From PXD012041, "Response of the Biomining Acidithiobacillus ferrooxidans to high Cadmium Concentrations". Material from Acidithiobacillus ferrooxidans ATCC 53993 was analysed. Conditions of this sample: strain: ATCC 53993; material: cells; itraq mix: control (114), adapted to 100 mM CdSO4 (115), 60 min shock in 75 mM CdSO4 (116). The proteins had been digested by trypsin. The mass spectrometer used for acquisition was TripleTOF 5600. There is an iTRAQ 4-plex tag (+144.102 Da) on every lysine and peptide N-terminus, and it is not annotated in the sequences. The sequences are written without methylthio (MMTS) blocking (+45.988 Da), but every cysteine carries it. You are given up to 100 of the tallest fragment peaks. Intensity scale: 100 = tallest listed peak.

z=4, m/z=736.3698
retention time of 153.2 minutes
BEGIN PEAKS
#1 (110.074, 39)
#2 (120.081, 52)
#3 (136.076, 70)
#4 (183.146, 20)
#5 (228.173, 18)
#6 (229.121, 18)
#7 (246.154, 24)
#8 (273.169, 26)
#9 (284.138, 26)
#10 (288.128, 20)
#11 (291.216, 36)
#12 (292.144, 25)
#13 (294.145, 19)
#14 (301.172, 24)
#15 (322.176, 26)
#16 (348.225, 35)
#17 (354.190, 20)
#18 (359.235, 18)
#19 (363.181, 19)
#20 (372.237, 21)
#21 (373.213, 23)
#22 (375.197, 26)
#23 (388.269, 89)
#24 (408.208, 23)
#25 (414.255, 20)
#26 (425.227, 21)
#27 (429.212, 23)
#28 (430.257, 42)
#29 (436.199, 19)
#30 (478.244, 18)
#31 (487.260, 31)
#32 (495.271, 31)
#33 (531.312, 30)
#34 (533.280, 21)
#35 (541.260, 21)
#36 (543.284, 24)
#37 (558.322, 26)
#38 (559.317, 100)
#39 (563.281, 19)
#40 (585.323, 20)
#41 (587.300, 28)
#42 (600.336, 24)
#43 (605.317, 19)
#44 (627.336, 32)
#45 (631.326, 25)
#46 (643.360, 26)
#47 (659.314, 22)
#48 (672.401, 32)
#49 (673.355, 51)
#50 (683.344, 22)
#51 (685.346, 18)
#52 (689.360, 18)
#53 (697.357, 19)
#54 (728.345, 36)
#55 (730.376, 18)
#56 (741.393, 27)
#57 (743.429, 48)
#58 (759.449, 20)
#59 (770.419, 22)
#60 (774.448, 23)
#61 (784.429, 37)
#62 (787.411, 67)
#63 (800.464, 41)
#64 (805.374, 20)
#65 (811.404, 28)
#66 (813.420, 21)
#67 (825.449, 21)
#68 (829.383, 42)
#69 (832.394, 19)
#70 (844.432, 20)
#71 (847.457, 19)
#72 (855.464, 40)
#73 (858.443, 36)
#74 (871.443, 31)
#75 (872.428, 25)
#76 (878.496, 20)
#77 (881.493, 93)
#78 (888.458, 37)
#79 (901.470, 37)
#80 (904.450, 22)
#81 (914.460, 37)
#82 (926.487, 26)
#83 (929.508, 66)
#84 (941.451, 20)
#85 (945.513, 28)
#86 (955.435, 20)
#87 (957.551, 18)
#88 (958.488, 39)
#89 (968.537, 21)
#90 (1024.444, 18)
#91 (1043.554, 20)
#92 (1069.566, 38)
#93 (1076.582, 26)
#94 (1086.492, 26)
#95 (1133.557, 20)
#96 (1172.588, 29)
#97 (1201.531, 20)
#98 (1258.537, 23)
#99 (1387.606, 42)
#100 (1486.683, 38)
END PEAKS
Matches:
- TLAELAGEFPLAVVEGDQETTHDAER: confident, 99%
Mods: only the fixed ones | Calculated monoisotopic mass: 2941.4427 Da | Precursor mass error: +2.5 ppm | Explained intensity: 22% | Bond coverage: 14 of 25 | Source protein: Hydrogenase maturation factor HypB (hypB-1, B7J614) | Location: 79-104 | Taxon: Acidithiobacillus ferrooxidans | Order not shown by the fragments: A3-E4, P10-E15, Q18-E19, T21-D23, A24-R26
Assignments: 110.07 is imm H; 120.08 is imm F; 246.15 is b1; 359.24 is b2; 375.20 is y3; 487.26 is internal EFPL; 559.32 is b4; 672.40 is b5; 728.35 is y6; 743.43 is b6; 800.46 is b7; 829.38 is y7; 929.51 is b8; 1076.58 is b9; 1086.49 is y9; 1201.53 is y10; 1258.54 is y11